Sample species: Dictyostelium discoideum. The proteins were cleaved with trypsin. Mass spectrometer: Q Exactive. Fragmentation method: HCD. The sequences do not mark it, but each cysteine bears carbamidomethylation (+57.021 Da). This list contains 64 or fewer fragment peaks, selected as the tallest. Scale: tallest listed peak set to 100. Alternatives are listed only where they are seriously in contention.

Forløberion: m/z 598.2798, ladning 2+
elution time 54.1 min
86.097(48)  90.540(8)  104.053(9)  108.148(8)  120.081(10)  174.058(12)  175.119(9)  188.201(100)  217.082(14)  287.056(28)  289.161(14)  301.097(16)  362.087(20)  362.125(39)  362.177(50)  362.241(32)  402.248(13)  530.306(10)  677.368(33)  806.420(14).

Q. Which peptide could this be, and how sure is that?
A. [+42.0106]-MTDEFQINR, high, 99%

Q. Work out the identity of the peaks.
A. [(86.097, "immonium L/I"), (104.053, "immonium M"), (120.081, "immonium F"), (174.058, "b1"), (175.119, "y1"), (289.161, "y2"), (402.248, "y3"), (530.306, "y4"), (677.368, "y5"), (806.420, "y6")]

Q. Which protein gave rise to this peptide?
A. Uncharacterized protein (DDB_G0288847, Q54IC2), residues 1 to 9.

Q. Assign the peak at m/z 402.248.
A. Ion: y3. m/z: 402.248. Corresponds to the last 3 residues (INR), charge 1+.

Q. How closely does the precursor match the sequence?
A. Calc. m/z 598.2742, error +9.3 ppm.

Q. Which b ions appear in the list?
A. b1.